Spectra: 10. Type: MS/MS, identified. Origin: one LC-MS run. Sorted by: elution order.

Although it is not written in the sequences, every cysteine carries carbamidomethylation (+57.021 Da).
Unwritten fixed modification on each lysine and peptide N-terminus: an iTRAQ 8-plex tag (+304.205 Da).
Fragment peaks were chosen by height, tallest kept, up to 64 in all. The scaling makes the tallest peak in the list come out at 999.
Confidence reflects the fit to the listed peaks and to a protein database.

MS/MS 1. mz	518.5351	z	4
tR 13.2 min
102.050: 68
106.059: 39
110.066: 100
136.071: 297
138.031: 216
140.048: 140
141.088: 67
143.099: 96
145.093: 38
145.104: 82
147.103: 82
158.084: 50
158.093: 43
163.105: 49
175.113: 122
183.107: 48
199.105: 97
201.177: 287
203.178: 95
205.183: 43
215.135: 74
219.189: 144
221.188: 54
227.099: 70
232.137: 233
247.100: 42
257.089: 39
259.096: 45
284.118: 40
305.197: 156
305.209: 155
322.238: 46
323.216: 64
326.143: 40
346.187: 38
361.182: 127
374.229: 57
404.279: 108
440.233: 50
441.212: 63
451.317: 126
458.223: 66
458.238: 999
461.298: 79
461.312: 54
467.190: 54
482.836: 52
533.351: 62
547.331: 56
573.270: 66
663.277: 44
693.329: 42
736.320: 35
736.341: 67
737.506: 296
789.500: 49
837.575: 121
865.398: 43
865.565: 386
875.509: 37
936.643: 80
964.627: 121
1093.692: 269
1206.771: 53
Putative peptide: KQVEIEYDPEGR (99%)
Order not fixed by the main ion series: G11-R12
Assigned peaks: [(232.137, "y2 +GR"), (361.182, "y3 +E"), (458.238, "y4 +P"), (573.270, "y5 +D"), (736.320, "y6 +Y"), (737.506, "b1 +K"), (865.565, "b2 +Q"), (964.627, "b3 +V"), (1093.692, "b4 +E"), (1206.771, "b5 +I"), (158.093, "y1-NH3"), (440.233, "y4-H2O"), (441.212, "y4-NH3"), (837.575, "a2"), (936.643, "a3"), (305.209, "whole tag")]

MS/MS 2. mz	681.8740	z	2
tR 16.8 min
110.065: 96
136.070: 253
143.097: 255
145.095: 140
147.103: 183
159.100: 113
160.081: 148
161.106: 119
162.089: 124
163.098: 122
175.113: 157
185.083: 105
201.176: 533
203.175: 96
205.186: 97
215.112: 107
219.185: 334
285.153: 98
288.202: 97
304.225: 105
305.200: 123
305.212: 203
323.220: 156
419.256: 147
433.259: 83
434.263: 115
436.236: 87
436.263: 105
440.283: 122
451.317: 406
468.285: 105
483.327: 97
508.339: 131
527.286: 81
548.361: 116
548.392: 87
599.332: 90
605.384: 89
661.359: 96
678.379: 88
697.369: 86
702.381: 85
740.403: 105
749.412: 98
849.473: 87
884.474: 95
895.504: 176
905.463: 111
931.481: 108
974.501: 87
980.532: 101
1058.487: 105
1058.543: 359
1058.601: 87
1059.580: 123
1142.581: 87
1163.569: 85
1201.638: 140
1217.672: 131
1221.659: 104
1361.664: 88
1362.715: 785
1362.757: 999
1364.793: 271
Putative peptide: YFSTQISGR (90%)
Order not fixed by the main ion series: F2-S3, T4-Q5, I6-R9
Assigned peaks: [(661.359, "y6"), (468.285, "b1 +Y"), (702.381, "b3 +FS"), (931.481, "b5 +TQ"), (215.112, "y2-NH3"), (440.283, "a1"), (305.212, "whole tag")]

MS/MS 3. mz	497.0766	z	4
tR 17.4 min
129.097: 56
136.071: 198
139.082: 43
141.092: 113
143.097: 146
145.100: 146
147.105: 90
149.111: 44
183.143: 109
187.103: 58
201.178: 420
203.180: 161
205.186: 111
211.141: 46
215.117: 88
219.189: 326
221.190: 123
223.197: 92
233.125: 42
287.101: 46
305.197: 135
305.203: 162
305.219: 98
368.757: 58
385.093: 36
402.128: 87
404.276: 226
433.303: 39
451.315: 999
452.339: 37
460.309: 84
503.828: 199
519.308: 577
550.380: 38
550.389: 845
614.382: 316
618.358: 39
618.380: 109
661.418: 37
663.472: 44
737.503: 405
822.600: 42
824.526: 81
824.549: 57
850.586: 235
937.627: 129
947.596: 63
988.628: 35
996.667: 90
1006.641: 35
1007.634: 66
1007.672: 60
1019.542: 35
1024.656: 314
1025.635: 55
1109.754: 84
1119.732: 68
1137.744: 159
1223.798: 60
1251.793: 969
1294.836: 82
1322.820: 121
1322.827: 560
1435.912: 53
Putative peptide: KISSINAIVK (99%)
Order not fixed by the main ion series: none
Assigned peaks: [(451.315, "y1 +K"), (550.389, "y2 +V"), (663.472, "y3 +I"), (737.503, "b1 +K"), (850.586, "b2 +I"), (937.627, "b3 +S"), (1024.656, "b4 +S"), (1137.744, "b5 +I"), (1251.793, "b6 +N"), (1322.827, "b7 +A"), (1435.912, "b8 +I"), (460.309, "b3-H2O^2"), (1006.641, "b4-H2O"), (1007.634, "b4-NH3"), (503.828, "b4-H2O^2"), (1119.732, "b5-H2O"), (822.600, "a2"), (996.667, "a4"), (1109.754, "a5"), (1223.798, "a6"), (1294.836, "a7")]

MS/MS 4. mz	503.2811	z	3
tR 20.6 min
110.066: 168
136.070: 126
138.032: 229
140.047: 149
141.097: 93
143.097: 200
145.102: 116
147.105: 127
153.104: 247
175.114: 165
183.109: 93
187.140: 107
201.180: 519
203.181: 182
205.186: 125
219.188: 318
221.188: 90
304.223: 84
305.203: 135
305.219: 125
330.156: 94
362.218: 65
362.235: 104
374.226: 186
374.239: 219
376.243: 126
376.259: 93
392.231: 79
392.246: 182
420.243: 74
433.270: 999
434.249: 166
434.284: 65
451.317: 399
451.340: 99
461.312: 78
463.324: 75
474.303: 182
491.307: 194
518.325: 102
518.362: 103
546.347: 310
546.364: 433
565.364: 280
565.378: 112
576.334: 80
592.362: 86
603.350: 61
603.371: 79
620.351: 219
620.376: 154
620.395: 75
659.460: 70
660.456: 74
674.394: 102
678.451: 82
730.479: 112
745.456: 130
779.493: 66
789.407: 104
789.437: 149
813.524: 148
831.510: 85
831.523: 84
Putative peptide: SVEVDAESVIR (90%)
Order not fixed by the main ion series: S8-R11
Assigned peaks: [(474.303, "y4"), (603.350, "y5 +E"), (674.394, "y6 +A"), (789.407, "y7 +D"), (392.246, "b1 +S"), (491.307, "b2 +V"), (620.351, "b3 +E"), (463.324, "a2"), (592.362, "a3")]

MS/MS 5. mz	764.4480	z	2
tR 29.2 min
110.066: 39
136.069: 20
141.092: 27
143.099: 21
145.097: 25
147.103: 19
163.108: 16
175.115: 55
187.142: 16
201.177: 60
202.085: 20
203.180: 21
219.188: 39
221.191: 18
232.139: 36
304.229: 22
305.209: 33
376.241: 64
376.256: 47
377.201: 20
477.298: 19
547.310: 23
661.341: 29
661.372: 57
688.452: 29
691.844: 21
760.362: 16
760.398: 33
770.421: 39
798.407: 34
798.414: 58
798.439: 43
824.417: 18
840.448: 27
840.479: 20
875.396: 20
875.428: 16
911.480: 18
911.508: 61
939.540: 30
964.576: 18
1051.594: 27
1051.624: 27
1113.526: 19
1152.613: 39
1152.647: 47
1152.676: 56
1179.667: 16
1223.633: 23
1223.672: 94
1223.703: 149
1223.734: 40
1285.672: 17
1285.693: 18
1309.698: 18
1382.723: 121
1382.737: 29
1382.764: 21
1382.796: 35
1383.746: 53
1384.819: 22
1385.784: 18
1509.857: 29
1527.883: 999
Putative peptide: ATSFEVISTLR (90%)
Order not fixed by the main ion series: S3-E5, V6-R11
Assigned peaks: [(688.452, "y6"), (1051.594, "y9 +SFE"), (1152.613, "y10 +T"), (376.256, "b1 +A"), (477.298, "b2 +T"), (840.448, "b5 +SFE"), (1527.883, "precursor")]

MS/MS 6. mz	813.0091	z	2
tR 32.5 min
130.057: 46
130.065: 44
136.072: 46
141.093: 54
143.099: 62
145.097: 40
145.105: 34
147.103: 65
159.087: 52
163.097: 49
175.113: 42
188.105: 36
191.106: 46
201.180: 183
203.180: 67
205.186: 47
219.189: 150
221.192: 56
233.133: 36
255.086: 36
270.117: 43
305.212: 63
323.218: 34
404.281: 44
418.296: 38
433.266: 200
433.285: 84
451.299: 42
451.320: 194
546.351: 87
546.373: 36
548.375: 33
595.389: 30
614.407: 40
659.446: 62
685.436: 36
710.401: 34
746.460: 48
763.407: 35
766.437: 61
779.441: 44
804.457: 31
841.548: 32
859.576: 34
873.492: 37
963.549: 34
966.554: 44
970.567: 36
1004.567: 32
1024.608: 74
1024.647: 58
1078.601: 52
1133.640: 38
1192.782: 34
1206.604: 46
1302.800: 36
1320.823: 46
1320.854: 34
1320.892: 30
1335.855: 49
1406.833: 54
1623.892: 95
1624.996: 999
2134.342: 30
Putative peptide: QILSIWEK (99%)
Order not fixed by the main ion series: W6-E7
Assigned peaks: [(451.320, "y1 +K"), (766.437, "y3 +WE"), (966.554, "y5 +SI"), (433.266, "b1 +Q"), (546.351, "b2 +I"), (659.446, "b3 +L"), (746.460, "b4 +S"), (841.548, "b5-H2O"), (305.212, "whole tag")]

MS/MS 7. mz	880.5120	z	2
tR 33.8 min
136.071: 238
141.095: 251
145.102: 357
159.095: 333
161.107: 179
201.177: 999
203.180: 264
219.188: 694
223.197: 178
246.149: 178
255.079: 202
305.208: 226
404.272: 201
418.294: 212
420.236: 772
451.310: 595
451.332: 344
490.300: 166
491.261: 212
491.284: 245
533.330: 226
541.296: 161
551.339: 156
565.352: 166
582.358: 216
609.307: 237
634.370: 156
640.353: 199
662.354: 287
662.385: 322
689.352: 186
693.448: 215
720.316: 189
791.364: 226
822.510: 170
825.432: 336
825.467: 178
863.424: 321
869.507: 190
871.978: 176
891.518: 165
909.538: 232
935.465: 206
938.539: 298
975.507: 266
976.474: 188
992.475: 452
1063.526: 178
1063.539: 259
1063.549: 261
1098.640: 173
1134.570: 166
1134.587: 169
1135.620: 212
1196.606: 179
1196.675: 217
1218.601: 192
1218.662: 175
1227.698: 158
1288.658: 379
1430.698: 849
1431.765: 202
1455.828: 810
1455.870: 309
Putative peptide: DLEYIEELK (99%)
Order not fixed by the main ion series: I5-E6
Assigned peaks: [(451.310, "y1 +K"), (693.448, "y3 +EL"), (1098.640, "y6 +YIE"), (1227.698, "y7 +E"), (420.236, "b1 +D"), (533.330, "b2 +L"), (662.354, "b3 +E"), (825.432, "b4 +Y"), (1196.606, "b7 +IEE"), (634.370, "a3"), (871.978, "precursor-NH3^2")]

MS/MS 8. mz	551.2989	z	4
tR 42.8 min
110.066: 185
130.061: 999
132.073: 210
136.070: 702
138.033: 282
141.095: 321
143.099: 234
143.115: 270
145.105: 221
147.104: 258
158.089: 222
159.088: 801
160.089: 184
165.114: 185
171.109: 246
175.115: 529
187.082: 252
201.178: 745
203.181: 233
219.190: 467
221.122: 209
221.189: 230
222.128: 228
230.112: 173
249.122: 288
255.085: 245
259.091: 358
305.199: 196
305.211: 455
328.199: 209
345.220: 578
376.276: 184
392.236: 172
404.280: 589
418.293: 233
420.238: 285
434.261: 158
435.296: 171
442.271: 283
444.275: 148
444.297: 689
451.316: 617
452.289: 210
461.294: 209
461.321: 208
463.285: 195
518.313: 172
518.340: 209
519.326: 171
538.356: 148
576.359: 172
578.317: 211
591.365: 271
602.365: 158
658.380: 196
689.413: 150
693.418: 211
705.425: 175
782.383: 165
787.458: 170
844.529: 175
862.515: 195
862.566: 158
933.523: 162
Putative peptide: VGGWTQEYDGLTFVAVR (90%)
Order not fixed by the main ion series: G3-Q6, E7-D9, G10-T12, A15-R17
Assigned peaks: [(345.220, "y3 +AVR"), (444.297, "y4 +V"), (591.365, "y5 +F"), (862.515, "y8 +GLT"), (404.280, "b1 +V"), (461.294, "b2 +G"), (933.523, "b6"), (158.089, "y1-NH3"), (328.199, "y3-NH3"), (305.211, "whole tag")]

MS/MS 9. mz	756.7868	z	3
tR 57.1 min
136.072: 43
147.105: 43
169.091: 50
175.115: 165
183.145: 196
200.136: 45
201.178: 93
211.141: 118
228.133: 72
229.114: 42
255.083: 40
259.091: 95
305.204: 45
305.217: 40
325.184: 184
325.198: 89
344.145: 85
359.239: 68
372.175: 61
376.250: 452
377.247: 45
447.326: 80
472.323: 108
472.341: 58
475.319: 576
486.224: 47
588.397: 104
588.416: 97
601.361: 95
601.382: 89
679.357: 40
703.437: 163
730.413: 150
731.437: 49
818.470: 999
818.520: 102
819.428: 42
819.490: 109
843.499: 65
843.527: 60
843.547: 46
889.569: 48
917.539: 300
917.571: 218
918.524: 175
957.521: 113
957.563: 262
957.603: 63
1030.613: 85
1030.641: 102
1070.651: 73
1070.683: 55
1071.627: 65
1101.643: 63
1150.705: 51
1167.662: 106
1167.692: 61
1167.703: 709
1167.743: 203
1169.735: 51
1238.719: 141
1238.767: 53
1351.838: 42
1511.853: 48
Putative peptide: AVIDDVLAPLNLEEIAIR (99%)
Order not fixed by the main ion series: P9-L10, A16-R18
Assigned peaks: [(359.239, "y3 +AIR"), (472.323, "y4 +I"), (601.361, "y5 +E"), (730.413, "y6 +E"), (843.499, "y7 +L"), (957.521, "y8 +N"), (1167.662, "y10 +PL"), (1238.719, "y11 +A"), (376.250, "b1 +A"), (475.319, "b2 +V"), (588.397, "b3 +I"), (703.437, "b4 +D"), (818.470, "b5 +D"), (917.539, "b6 +V"), (1030.613, "b7 +L"), (1101.643, "b8 +A"), (447.326, "a2"), (228.133, "LN internal"), (259.091, "EE internal"), (344.145, "IDD internal"), (372.175, "LEE internal")]

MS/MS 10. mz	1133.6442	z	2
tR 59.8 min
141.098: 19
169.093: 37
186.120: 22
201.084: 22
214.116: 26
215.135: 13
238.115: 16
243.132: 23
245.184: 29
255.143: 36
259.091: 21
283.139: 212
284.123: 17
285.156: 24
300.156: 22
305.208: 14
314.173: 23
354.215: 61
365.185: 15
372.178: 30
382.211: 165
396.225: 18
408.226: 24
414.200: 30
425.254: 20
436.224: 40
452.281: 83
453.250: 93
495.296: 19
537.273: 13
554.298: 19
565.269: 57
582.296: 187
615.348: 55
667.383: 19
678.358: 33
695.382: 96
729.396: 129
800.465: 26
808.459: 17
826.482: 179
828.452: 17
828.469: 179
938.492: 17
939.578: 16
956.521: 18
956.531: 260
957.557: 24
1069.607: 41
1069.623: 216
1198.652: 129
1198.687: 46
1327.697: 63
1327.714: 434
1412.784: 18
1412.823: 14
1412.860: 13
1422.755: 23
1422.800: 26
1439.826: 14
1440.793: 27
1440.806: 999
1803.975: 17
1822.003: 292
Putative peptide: FYNVQIEELPANVAELL (99%)
Order not fixed by the main ion series: P10-V13, A14-E15
Assigned peaks: [(245.184, "y2 +LL"), (826.482, "y8"), (452.281, "b1 +F"), (615.348, "b2 +Y"), (729.396, "b3 +N"), (828.452, "b4 +V"), (956.521, "b5 +Q"), (1069.607, "b6 +I"), (1198.652, "b7 +E"), (1327.697, "b8 +E"), (1440.793, "b9 +L"), (1822.003, "b13"), (808.459, "y8-H2O"), (938.492, "b5-H2O"), (1422.755, "b9-H2O"), (1803.975, "b13-H2O"), (800.465, "a4"), (1412.784, "a9"), (285.156, "ANV internal"), (300.156, "VAE internal"), (314.173, "AEL internal"), (372.178, "IEE internal"), (382.211, "PANV internal"), (396.225, "LPAN internal"), (414.200, "NVAE internal"), (453.250, "PANVA internal"), (582.296, "PANVAE internal")]

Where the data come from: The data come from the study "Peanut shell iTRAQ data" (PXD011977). The sample was taken from Arachis hypogaea. The sample: run type: fraction series; material: shell; extract: high-pH reversed-phase peptide fraction; itraq channels: mixed treatment conditions. Proteins were proteolysed with trypsin. The mass spectrometer was TripleTOF 5600.